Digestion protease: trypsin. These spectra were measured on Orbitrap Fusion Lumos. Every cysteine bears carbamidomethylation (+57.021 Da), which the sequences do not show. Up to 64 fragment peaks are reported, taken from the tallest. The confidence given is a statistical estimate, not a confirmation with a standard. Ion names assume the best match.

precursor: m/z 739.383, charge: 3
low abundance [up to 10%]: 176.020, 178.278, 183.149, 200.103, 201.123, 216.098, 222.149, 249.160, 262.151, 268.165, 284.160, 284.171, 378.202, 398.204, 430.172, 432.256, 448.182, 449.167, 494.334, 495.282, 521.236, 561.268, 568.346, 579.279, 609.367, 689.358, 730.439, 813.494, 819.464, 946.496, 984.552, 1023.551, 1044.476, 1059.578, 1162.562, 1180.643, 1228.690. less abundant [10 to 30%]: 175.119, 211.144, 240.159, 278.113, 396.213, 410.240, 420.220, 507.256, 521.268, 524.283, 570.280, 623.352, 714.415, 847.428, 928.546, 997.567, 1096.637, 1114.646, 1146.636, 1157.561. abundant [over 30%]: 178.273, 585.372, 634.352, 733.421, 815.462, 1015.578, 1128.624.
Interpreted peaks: no assignments
Best match: unknown
Measured neutral mass: 2215.127 Da